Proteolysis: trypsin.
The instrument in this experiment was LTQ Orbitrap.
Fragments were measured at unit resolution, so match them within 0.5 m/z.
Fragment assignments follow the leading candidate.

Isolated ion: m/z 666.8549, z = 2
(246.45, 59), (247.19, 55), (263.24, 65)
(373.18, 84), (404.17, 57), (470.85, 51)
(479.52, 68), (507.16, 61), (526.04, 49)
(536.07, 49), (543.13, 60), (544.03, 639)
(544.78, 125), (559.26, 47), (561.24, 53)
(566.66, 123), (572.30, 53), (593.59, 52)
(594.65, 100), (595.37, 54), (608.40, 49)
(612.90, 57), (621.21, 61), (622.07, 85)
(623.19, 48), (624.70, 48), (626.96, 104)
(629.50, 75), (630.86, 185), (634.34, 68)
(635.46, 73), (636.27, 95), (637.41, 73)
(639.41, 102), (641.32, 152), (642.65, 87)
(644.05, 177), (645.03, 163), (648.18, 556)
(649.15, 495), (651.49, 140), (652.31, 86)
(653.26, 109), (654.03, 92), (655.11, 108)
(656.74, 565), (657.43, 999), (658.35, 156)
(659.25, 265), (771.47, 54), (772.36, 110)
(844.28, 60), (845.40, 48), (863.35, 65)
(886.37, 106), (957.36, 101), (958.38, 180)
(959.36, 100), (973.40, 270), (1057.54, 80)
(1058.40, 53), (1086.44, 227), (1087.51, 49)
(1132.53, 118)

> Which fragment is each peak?
y5 (659.25), y6 (772.36), y7 (886.37), y8 (973.40), y9 (1086.44), y9++ (544.03), b2 (247.19), b5 (561.24), b7 (771.47), y5-H2O (641.32), prec-H2O++ (657.43), y9 13C (1087.51)

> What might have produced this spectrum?
1. VFISNIPYDMK[+6.0201] | 0.99

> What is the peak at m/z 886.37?
You are looking at y7 at m/z 886.37, which corresponds to the last 7 residues (NIPYDMK), charge 1+.